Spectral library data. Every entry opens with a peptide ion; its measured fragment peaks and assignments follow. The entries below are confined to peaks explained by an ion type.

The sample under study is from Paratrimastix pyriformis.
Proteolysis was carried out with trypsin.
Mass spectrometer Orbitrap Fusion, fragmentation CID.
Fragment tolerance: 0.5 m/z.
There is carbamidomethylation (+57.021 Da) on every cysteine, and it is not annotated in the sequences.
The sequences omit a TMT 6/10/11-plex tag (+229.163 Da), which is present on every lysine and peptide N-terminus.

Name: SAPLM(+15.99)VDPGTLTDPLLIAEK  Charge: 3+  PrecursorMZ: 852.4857
376.23,34 (y1)
505.21,53 (y2)
507.18,21 (y7 2+)
576.34,66 (y3)
655.39,33 (b11-H2O 2+)
689.42,65 (y4)
727.52,16 (b5-H2O)
799.04,48 (y13 2+)
802.61,31 (y5)
905.88,16 (y15 2+)
934.11,60 (b16 2+)
959.65,100 (b7)
990.52,84 (b17 2+)
1012.70,45 (y7)
1025.98,34 (b18 2+)
1090.65,28 (b19 2+)
1127.86,35 (y8)
1228.91,27 (y9)
1543.99,29 (b13)
Confidence: 0.99